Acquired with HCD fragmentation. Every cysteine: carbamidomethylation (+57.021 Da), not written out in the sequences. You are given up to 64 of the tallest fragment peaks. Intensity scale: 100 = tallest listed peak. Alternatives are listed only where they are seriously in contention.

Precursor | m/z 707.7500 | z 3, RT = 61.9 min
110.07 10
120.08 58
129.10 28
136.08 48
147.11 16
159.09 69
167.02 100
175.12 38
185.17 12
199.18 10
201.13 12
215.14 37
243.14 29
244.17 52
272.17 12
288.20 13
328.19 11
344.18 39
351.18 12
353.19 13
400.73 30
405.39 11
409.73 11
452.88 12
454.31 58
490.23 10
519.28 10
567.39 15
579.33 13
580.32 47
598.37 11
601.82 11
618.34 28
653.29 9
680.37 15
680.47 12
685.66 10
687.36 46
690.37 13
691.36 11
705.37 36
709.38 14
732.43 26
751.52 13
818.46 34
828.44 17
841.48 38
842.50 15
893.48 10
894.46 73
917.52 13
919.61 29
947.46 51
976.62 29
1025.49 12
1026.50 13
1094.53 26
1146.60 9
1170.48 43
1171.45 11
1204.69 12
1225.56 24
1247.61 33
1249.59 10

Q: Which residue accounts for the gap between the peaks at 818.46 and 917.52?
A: The peaks are 99.06 apart, matching valine (V) with residue mass 99.07.

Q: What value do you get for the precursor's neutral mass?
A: With 1.00728 as the proton mass, (m/z − 1.00728) × 3 = 2120.228 Da.

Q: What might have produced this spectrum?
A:
1. HAAAPAVSLVNNGPAALLPLPK (99%)

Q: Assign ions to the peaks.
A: y4 = 454.31 | y2 = 244.17 | b8-H2O = 687.36 | b8-H2O^2 = 344.18 | b8 = 705.37 | b9 = 818.46 | b9-H2O^2 = 400.73 | y10 = 976.62 | y9 = 919.61 | b7 = 618.34 | y1-H2O = 129.10 | y1 = 147.11 | y5 = 567.39 | y7 = 751.52 | b10 = 917.52 | b8^2 = 353.19 | b4 = 351.18 | y6 = 680.47 | y12 = 1204.69 | b13^2 = 601.82 | b9^2 = 409.73 | imm H = 110.07 | b6 = 519.28

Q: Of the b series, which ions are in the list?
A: b4, b6, b7, b8, b9, b10 and b13.

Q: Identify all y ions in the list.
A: y1, y2, y4, y5, y6, y7, y9, y10 and y12.

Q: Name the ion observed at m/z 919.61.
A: m/z 919.61 is assigned as y9, that is, the last 9 residues (PAALLPLPK), charge 1+.